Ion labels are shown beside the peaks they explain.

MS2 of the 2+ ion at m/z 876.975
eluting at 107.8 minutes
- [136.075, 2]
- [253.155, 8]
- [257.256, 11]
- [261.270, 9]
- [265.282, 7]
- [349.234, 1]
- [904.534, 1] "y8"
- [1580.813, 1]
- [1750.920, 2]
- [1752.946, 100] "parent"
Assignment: [TMTpro]-AQETDSPLFLATR
Confidence: low
Precursor neutral mass: 1751.935 Da

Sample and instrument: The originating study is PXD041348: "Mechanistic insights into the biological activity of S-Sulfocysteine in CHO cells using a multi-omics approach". Source species: Cricetulus griseus. Recorded for this sample: run type: fraction series; strain: CHO-K1 GS; material: cells; extract: tryptic peptides, high pH reversed-phase fraction; fraction: fraction 2. Proteins were digested with trypsin. Measurements were performed with timsTOF Pro as the instrument.